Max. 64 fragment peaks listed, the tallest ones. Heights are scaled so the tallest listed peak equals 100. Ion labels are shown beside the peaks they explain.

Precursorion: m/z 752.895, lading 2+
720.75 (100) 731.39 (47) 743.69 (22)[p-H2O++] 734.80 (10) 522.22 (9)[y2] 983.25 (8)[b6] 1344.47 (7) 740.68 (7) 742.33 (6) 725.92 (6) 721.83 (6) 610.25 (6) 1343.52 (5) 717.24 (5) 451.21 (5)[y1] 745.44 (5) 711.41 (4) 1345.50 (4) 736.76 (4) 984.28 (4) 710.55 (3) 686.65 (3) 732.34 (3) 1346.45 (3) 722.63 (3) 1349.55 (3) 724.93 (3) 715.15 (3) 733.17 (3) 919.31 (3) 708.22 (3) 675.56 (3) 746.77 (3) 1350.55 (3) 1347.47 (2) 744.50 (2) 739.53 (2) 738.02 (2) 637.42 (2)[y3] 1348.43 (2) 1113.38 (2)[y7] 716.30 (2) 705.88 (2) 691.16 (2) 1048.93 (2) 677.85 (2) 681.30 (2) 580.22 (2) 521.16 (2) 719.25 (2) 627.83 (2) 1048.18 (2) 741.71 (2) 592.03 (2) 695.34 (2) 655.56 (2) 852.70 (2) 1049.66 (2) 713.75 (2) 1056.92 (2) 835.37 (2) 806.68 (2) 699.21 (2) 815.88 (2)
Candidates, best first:
- (tmtpro)-SEAM(ox)EDAK(tmtpro) (confidence 0.90)
Modifications: a TMTpro tag on the N-terminus, oxidation on M4 and a TMTpro tag on K8
Theoretical neutral mass: 1503.7736 Da
Matched intensity: 13%
Backbone bonds with an ion: 4 of 7
Protein: Box C/D snoRNA protein 1 (Znhit6, Q3UFB2)
Residues: 182-189

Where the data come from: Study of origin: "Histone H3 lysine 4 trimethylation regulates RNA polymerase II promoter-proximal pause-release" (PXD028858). Sampled organism(s): Mus musculus. Experimental condition: strain: E14 embryonic stem cells, DPY30-mAID; material: cells; extract: immunoprecipitate; mixed conditions: vehicle (DMSO) 0 h and auxin 8 h; anti-RNA polymerase II and IgG control pull-downs. The protease used was trypsin. Run on Orbitrap Fusion Lumos, fragmented with CID. Low-resolution MS/MS; allow 0.5 m/z on fragment masses.